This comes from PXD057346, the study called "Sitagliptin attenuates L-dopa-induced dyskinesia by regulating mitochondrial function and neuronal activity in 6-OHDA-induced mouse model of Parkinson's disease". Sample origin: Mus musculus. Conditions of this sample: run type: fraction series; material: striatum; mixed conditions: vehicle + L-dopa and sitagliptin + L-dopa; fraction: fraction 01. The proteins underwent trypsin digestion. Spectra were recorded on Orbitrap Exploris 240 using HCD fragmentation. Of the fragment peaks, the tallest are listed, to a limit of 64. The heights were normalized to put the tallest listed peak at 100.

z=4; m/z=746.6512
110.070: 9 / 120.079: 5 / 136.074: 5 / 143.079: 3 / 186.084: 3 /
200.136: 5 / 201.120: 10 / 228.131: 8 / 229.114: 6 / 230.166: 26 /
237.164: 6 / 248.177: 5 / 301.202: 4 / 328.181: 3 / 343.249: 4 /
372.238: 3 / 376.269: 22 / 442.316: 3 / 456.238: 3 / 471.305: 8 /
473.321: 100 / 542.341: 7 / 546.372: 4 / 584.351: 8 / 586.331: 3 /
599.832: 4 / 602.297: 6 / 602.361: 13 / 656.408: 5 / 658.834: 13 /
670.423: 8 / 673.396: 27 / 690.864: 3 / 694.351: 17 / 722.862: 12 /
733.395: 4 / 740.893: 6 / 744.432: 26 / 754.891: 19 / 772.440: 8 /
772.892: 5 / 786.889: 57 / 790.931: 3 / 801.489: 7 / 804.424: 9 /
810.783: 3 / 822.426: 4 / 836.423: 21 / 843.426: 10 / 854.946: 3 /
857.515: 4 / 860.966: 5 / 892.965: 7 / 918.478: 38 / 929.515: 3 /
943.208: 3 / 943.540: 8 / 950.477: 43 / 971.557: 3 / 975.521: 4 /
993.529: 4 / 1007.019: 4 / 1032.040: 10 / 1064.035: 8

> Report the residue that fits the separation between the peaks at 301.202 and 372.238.
Observed 71.036, residue mass 71.037, matched to alanine (A).

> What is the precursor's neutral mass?
In daltons, 2982.576, from (m/z − 1.00728) × 4.

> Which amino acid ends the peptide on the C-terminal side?
That is lysine (K).

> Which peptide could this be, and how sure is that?
(+229.16)-AAVAGEDGRM(+15.99)IAGQVLDINLAAEPK(+229.16)
P(correct): 99%

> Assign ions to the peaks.
143.079 -> int(AA); 186.084 -> int(GQ); 200.136 -> int(QV-CO); 201.120 -> int(LD-CO); 228.131 -> int(QV); 229.114 -> int(LD); 230.166 -> intact tag; 237.164 -> y(2)^2; 301.202 -> b(1); 328.181 -> int(VLD); 372.238 -> b(2); 376.269 -> y(1); 456.238 -> int(QVLD); 471.305 -> b(3); 473.321 -> y(2); 542.341 -> b(4); 584.351 -> y(3)-H2O; 602.297 -> b(10)^2; 602.361 -> y(3); 658.834 -> b(11)^2; 673.396 -> y(4); 694.351 -> b(12)^2; 722.862 -> b(13)^2; 744.432 -> y(5); 786.889 -> b(14)^2; 836.423 -> b(15)^2; 843.426 -> b(7); 857.515 -> y(6); 892.965 -> b(16)^2; 950.477 -> b(17)^2; 971.557 -> y(7); 1007.019 -> b(18)^2; 1064.035 -> b(19)^2

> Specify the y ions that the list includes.
y1, y2, y3, y4, y5, y6 and y7.